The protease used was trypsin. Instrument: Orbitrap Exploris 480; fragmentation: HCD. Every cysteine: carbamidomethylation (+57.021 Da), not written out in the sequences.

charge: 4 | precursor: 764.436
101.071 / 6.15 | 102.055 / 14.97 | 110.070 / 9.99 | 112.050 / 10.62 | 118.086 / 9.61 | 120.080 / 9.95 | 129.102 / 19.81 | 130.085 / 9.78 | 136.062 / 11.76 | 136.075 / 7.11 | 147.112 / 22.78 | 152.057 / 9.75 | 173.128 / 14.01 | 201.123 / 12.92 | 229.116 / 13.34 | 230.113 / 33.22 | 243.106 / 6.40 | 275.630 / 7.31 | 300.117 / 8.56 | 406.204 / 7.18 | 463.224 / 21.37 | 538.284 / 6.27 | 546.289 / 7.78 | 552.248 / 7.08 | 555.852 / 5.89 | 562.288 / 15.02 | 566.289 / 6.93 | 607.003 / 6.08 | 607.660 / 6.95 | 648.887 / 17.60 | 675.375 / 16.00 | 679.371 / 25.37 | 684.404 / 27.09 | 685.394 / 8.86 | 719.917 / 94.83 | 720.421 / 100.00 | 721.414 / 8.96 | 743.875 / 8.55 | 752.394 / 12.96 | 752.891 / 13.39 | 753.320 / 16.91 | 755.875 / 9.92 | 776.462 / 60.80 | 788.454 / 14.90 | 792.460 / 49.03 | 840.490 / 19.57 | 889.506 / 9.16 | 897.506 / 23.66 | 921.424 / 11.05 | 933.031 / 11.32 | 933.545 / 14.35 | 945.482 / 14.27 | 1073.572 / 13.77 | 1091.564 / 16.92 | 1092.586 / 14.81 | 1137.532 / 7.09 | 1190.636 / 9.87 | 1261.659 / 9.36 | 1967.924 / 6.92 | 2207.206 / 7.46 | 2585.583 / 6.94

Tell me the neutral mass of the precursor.
The value is 3053.715 Da, the product of (m/z − 1.00728) and 4.

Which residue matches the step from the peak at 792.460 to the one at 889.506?
The distance between the peaks is 97.046, which fits the residue mass of proline (P), 97.053.

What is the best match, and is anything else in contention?
SDIIHLLPDSVANQIAAGEVIQRPASVIK (confidence 0.90)

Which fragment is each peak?
147.112 = y(1), 555.852 = y(10)++, 648.887 = y(12)++, 684.404 = y(13)++, 719.917 = y(14)++, 776.462 = y(15)++, 840.490 = y(16)++, 897.506 = y(17)++, 933.031 = y(18)++, 566.289 = b(5), 679.371 = b(6), 792.460 = b(7), 889.506 = b(8), 1091.564 = b(10), 546.289 = b(10)++, 1190.636 = b(11), 1261.659 = b(12), 752.394 = b(14)++, 129.102 = y(1)-H2O, 130.085 = y(1)-NH3, 1073.572 = b(10)-H2O, 743.875 = b(14)-NH3++, 201.123 = int(DI-CO), 229.116 = int(DI), 243.106 = int(NQ), 300.117 = int(PDS), 101.071 = imm. Q, 102.055 = imm. E, 110.070 = imm. H, 720.421 = y(14)++ isotope, 752.891 = b(14)++ isotope